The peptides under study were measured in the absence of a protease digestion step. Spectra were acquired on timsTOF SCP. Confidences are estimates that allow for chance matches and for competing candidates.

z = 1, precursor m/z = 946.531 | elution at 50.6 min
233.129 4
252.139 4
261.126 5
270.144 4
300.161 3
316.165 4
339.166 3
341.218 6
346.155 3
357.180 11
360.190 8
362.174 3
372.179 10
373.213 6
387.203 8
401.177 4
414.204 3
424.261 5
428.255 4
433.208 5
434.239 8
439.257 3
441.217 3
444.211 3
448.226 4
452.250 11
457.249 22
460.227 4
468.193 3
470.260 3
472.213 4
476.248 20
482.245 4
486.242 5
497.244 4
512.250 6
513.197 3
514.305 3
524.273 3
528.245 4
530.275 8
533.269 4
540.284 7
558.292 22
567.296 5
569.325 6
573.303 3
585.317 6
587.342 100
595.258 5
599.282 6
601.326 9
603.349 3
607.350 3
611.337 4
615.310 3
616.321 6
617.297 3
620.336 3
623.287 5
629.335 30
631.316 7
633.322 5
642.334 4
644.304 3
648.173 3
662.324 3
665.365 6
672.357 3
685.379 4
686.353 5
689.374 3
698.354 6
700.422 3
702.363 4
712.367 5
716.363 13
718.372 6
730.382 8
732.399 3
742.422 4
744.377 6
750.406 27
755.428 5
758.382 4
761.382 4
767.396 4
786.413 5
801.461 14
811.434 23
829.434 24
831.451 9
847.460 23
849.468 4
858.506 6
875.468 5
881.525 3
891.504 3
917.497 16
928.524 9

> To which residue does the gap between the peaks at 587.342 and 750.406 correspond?
gap=163.064; residue=tyrosine (Y); residue mass=163.063

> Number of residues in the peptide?
It has 9 residues.

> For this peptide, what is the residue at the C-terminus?
Residue: valine (V).

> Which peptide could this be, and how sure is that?
VPYPTASLV
Posterior probability: 99%

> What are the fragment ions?
233.13 = internal-PY-CO, 252.14 = internal-PTA-H2O, 261.13 = internal-PY, 270.14 = internal-PTA, 357.18 = internal-PTAS, 360.19 = b3, 362.17 = internal-YPT, 373.21 = internal-TASL, 433.21 = internal-YPTA, 457.25 = b4, 470.26 = internal-PTASL, 540.28 = b5-H2O, 558.29 = b5, 569.33 = y6-H2O, 587.34 = y6, 617.30 = internal-PYPTAS, 629.34 = b6, 698.35 = b7-H2O, 716.36 = b7, 732.40 = y7-H2O, 750.41 = y7, 801.46 = a8, 811.43 = b8-H2O, 829.43 = b8, 847.46 = y8, 928.52 = precursor-H2O